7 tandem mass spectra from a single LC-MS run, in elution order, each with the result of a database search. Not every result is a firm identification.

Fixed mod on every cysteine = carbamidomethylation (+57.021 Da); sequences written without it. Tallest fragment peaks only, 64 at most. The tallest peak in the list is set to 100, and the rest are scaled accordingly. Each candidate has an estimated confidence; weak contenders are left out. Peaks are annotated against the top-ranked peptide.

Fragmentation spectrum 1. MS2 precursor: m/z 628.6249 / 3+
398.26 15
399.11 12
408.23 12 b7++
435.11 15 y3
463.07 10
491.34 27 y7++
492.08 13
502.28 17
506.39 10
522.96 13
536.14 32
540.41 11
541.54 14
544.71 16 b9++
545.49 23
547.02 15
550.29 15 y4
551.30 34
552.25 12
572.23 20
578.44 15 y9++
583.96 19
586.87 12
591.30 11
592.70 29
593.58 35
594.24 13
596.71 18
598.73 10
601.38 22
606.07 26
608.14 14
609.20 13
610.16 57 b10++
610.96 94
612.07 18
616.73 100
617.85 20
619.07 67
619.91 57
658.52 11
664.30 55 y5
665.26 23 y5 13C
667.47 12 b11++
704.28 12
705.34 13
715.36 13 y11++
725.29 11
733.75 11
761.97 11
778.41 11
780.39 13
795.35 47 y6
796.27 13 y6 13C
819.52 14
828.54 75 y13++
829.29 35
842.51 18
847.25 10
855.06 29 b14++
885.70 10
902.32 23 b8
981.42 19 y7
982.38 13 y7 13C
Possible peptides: {"KVPECNSSWMNDFIR at M+1": "secure"}
Modified residues: only the fixed ones
Bonds covered: 10 of 14
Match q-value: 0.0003

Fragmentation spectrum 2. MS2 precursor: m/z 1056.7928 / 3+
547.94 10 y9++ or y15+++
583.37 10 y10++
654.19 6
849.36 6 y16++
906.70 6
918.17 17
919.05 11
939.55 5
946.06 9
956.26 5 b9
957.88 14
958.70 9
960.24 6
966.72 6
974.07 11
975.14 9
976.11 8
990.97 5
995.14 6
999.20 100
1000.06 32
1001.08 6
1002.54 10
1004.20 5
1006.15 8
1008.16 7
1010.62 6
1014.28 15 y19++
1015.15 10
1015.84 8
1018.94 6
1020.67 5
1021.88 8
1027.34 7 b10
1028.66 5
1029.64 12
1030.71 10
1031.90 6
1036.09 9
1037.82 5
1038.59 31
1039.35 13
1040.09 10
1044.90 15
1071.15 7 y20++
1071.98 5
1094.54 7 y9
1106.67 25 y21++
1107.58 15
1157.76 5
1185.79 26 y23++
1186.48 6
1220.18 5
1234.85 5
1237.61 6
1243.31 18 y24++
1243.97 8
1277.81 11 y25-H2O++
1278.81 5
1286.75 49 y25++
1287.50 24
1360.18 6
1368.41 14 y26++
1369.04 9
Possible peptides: {"DDTTYSDGTANLDTGADFAAAPDIDHLNDR at M+1": "probable"}
Modified residues: none
Bonds covered: 10 of 29
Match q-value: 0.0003

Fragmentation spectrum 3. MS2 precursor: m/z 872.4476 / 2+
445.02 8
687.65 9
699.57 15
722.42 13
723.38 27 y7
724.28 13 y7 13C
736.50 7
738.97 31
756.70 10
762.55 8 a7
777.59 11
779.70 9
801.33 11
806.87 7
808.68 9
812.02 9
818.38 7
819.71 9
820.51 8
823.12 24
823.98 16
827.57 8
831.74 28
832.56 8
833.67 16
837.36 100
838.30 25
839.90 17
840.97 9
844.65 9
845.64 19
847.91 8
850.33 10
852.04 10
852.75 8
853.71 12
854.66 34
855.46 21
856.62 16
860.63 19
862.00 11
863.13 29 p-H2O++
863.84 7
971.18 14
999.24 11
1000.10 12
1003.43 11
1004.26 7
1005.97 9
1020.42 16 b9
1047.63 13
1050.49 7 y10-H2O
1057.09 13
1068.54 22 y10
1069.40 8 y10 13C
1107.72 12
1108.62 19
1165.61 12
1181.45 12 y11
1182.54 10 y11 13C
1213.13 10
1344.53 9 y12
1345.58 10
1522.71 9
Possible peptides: {"VSVLYLDTEGFESVGK at M+1": "probable"}
Modified residues: none
Bonds covered: 4 of 15
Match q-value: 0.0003

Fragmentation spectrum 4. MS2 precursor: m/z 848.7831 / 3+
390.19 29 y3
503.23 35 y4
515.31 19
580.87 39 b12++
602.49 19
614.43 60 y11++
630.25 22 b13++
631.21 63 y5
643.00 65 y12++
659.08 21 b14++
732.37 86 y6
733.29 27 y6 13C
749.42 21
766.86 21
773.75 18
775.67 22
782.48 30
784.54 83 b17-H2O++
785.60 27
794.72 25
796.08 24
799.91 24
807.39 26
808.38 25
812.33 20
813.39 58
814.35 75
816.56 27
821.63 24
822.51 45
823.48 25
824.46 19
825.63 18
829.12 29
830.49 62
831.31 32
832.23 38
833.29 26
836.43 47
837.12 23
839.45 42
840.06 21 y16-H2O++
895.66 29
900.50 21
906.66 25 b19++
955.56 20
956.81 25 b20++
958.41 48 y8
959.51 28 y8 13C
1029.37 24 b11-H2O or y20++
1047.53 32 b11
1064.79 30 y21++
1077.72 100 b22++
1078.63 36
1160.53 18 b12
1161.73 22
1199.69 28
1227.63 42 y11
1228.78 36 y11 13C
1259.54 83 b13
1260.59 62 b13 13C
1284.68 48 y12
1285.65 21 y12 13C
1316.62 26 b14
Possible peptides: {"CAAIADSGTSLLVGPTAIITQINEK at M+1": "secure"}
Modified residues: only the fixed ones
Bonds covered: 10 of 24
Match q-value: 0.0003

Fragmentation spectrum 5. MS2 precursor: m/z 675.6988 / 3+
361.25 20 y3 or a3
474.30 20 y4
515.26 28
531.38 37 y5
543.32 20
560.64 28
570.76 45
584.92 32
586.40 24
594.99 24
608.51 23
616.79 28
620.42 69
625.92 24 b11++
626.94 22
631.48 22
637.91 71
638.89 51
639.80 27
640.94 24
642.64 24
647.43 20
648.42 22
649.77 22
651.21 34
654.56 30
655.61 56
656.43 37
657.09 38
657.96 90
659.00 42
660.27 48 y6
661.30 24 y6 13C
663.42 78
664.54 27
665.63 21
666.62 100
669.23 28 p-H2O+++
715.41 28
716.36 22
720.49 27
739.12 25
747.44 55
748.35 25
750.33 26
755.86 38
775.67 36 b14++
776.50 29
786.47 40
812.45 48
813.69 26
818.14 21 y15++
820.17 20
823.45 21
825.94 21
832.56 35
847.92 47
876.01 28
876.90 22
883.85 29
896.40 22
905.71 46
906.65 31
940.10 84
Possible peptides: {"QYPDKDAAITFLEGIITK at M+2": "uncertain"}

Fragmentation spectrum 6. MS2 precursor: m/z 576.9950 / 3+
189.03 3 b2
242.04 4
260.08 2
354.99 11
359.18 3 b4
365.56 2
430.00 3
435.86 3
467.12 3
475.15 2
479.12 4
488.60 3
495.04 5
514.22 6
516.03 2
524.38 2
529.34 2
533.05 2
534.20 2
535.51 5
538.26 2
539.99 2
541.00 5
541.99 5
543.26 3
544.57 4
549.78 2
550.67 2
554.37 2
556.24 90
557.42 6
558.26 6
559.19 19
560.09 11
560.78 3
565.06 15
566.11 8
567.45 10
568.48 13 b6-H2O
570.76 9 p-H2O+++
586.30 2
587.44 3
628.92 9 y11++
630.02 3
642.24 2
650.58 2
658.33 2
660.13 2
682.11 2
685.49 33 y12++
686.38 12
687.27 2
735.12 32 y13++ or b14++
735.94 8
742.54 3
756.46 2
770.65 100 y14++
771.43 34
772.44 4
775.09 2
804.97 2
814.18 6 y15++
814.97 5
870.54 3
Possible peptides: {"TSAVLNSVLADLFHLK at M+1": "secure"}
Modified residues: none
Bonds covered: 4 of 15
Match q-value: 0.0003

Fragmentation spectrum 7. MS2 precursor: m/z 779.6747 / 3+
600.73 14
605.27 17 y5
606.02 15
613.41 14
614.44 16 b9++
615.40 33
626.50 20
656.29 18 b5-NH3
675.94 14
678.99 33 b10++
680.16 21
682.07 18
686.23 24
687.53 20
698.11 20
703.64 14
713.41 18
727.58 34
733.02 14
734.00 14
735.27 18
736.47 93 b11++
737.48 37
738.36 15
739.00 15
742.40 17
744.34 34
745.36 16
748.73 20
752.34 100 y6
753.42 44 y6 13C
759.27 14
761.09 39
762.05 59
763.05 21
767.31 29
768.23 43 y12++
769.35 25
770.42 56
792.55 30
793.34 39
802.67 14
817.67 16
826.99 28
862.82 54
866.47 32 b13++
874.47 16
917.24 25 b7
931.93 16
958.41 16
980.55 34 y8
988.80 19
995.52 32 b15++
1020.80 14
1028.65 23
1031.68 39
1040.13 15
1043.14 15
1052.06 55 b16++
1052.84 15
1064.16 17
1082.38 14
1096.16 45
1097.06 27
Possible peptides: {"MQEHFEDFYEDIFEELSK at M+1": "secure"}
Modified residues: none
Bonds covered: 9 of 17
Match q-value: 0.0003

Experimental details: Peptides were generated by digestion with trypsin. MS/MS fragmentation: CID. The fragment scans are low resolution (about ±0.5 m/z).